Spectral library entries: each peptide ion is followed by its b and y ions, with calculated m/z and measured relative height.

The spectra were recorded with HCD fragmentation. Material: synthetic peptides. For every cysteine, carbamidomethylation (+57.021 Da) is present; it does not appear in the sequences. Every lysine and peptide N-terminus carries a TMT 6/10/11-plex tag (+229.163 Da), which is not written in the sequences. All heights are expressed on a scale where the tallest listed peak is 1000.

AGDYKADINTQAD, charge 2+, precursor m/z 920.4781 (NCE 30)
	134.0448: 20 [y1]
	301.2073: 80 [b1]
	333.1405: 30 [y3]
	358.2288: 20 [b2]
	434.1881: 20 [y4]
	473.2557: 430 [b3]
	532.8107: 70 [b6^2]
	548.2311: 10 [y5]
	590.3242: 1000 [b7^2]
	636.3190: 30 [b4]
	646.8661: 180 [b8^2]
	661.3151: 20 [y6]
	703.8876: 330 [b9^2]
	754.4115: 330 [b10^2]
	818.4408: 780 [b11^2]
	853.9594: 570 [b12^2]
	993.5770: 30 [b5]
	1064.6140: 20 [b6]
	1179.6410: 90 [b7]
	1204.6371: 20 [y9]
	1292.7251: 30 [b8]
	1367.7004: 110 [y10]
	1406.7679: 40 [b9]
	1507.8157: 10 [b10]
	1539.7488: 20 [y12]

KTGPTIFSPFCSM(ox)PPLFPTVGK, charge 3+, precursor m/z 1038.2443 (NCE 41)
	344.7415: 30 [b2^2]
	365.7367: 50 [y5^2]
	373.2523: 50 [b3^2]
	376.2757: 280 [y1]
	433.2972: 500 [y2]
	439.2709: 40 [y6^2]
	472.3025: 350 [b5^2]
	528.8445: 300 [b6^2]
	532.3656: 250 [y3]
	587.4281: 280 [b1]
	592.8657: 90 [y9^2]
	602.3787: 220 [b7^2]
	633.4133: 130 [y4]
	645.8947: 260 [b8^2]
	688.4758: 120 [b2]
	730.4661: 1000 [y5]
	745.4973: 110 [b3]
	767.9553: 40 [b10^2]
	877.5345: 190 [y6]
	943.5977: 90 [b5]
	990.6185: 30 [y7]
	1056.6818: 130 [b6]
	1087.6713: 80 [y8]
	1184.7241: 90 [y9]
	1203.7501: 80 [b7]
	1290.7822: 90 [b8]

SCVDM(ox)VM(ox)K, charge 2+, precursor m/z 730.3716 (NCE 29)
	317.2022: 120 [b1]
	376.2757: 200 [y1]
	477.2329: 90 [b2]
	523.3112: 100 [y2]
	576.3013: 150 [b3]
	622.3796: 30 [y3]
	691.3282: 1000 [b4]
	769.4150: 380 [y4]
	838.3636: 70 [b5]
	884.4419: 110 [y5]
	937.4321: 60 [b6]
	983.5103: 30 [y6]
	1084.4674: 70 [b7]
	1143.5410: 60 [y7]

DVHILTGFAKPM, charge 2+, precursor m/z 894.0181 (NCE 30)
	247.1111: 30 [y2]
	345.1971: 300 [b1]
	444.2656: 220 [b2]
	581.3245: 380 [b3]
	604.3690: 70 [y3]
	672.3890: 20 [y10^2]
	675.4061: 90 [y4]
	694.4086: 310 [b4]
	721.9232: 30 [y11^2]
	770.9662: 1000 [b10^2]
	807.4926: 170 [b5]
	822.4745: 50 [y5]
	879.4960: 170 [y6]
	908.5403: 70 [b6]
	965.5618: 40 [b7]
	980.5436: 190 [y7]
	1093.6277: 270 [y8]
	1112.6301: 50 [b8]
	1183.6672: 50 [b9]
	1206.7118: 90 [y9]
	1343.7708: 100 [y10]
	1442.8391: 30 [y11]

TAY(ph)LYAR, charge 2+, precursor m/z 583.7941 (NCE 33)
	175.1190: 1000 [y1]
	246.1561: 380 [y2]
	331.2179: 210 [b1]
	402.2550: 100 [b2]
	409.2194: 60 [y3]
	522.3035: 80 [y4]
	645.2847: 200 [b3]
	758.3687: 350 [b4]
	765.3331: 40 [y5]
	836.3702: 120 [y6]
	921.4321: 300 [b5]
	992.4692: 230 [b6]

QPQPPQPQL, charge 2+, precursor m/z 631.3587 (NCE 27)
	260.1605: 50 [y2]
	357.2133: 960 [y3]
	582.3246: 30 [y5]
	583.3401: 520 [b3]
	679.3774: 220 [y6]
	680.3929: 90 [b4]
	904.4887: 50 [y8]
	905.5042: 1000 [b6]

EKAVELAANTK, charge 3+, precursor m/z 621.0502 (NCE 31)
	296.1868: 20 [y3^2]
	358.7390: 40 [b2^2]
	359.2128: 40 [b1]
	376.2757: 290 [y1]
	394.2575: 90 [b3^2]
	443.7917: 200 [b4^2]
	477.3234: 130 [y2]
	508.3130: 500 [b5^2]
	564.8551: 410 [b6^2]
	591.3663: 290 [y3]
	600.3737: 1000 [b7^2]
	635.8922: 350 [b8^2]
	662.4034: 320 [y4]
	692.9136: 140 [b9^2]
	733.4406: 220 [y5]
	743.4375: 70 [b10^2]
	751.9689: 40 [y10^2]
	846.5247: 90 [y6]
	975.5672: 70 [y7]
	1015.6188: 40 [b5]

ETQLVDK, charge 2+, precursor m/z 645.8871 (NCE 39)
	359.2128: 440 [b1]
	376.2757: 1000 [y1]
	460.2605: 220 [b2]
	491.3027: 350 [y2]
	588.3190: 410 [b3]
	590.3711: 290 [y3]
	701.4031: 380 [b4]
	703.4551: 220 [y4]
	800.4716: 270 [b5]
	831.5137: 100 [y5]
	915.4985: 450 [b6]
	932.5614: 240 [y6]

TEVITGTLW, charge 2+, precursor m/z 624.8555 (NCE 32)
	205.0972: 550 [y1]
	318.1812: 180 [y2]
	460.2605: 130 [b2]
	559.3289: 520 [b3]
	672.4130: 1000 [b4]
	773.4606: 350 [b5]
	830.4821: 410 [b6]
	931.5298: 930 [b7]
	1044.6139: 290 [b8]

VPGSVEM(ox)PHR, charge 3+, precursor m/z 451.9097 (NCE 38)
	156.5926: 10 [y2^2]
	175.1190: 480 [y1]
	205.1190: 140 [y3^2]
	278.6367: 40 [y4^2]
	312.1779: 130 [y2]
	329.2386: 1000 [b1]
	343.1580: 10 [y5^2]
	409.2306: 820 [y3]
	426.2914: 20 [b2]
	483.3128: 350 [b3]
	556.2661: 130 [y4]
	570.3448: 750 [b4]
	669.4133: 170 [b5]
	685.3086: 120 [y5]
	798.4559: 100 [b6]